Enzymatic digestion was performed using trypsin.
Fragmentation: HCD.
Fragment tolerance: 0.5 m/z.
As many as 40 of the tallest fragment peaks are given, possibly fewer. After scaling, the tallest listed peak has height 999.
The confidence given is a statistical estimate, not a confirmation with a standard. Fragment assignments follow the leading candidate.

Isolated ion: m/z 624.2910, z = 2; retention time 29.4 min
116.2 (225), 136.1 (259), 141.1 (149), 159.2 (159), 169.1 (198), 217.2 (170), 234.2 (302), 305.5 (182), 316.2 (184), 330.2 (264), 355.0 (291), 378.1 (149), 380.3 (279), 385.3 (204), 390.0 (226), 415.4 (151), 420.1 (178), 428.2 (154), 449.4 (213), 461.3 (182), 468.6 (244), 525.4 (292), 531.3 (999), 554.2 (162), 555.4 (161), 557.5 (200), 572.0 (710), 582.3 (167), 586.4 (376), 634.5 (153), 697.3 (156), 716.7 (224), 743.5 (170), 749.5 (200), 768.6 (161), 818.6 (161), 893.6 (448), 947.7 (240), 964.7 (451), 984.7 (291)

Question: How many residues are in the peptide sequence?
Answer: The peptide has 13 residues.

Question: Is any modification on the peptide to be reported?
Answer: No modifications to list.

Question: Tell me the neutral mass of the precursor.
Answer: Evaluating 2 × (m/z − 1.00728) gives 1246.567 Da.

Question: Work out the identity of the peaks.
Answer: y_2 234.2; y_6 634.5; y_7 749.5; y_9 893.6; y_10 964.7; y_11 2+ 531.3; y_2-NH3 217.2; b_2-H2O 169.1; b_8-H2O 697.3; a_2 159.2

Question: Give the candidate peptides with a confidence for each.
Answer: DAPAGSDTALDSK
How sure: high, 99%
Could also be: nothing close

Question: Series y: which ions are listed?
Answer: y2, y6, y7, y9, y10 and y11.

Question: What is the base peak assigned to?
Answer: m/z 531.3, ion y_11 2+, the last 11 residues (PAGSDTALDSK), charge 2+.

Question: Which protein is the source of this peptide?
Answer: Cysteine--tRNA ligase (cysS, Q9RTT6), residues 357 to 369.

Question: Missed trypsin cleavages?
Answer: No missed cleavages.